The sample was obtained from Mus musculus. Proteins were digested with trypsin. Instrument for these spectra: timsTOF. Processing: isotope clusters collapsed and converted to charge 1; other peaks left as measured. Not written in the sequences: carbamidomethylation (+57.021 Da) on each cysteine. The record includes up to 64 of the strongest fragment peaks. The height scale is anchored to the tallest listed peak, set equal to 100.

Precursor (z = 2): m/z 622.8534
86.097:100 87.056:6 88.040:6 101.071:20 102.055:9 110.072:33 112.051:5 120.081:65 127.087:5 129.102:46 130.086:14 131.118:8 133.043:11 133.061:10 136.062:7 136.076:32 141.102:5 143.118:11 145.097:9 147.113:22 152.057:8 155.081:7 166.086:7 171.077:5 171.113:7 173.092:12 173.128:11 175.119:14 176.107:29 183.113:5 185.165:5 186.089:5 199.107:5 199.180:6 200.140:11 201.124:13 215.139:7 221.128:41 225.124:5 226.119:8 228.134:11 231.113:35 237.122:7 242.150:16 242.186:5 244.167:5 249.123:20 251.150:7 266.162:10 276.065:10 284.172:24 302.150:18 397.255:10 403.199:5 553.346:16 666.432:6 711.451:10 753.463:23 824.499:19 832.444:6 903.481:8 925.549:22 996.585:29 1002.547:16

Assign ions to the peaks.
147.113  y1
284.172  y2
397.255  y3
553.346  y5
666.432  y6
753.463  y7
824.499  y8
925.549  y9
996.585  y10
249.123  b2
129.102  y1-H2O
130.086  y1-NH3
266.162  y2-H2O
231.113  b2-H2O
302.150  b3-H2O
403.199  b4-H2O
221.128  a2
143.118  int. LG-CO
145.097  int. TA-CO
155.081  int. TA-H2O
171.113  int. LG
173.092  int. TA
173.128  int. SL-CO
183.113  int. SL-H2O
201.124  int. SL
251.150  int. IH
86.097  Imm-L/I
110.072  Imm-H
120.081  Imm-F

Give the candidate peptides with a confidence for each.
{"FTATASLGVIHK": 0.99}

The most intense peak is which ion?
m/z 86.097 is assigned as Imm-L/I, that is, the immonium ion of leucine or isoleucine.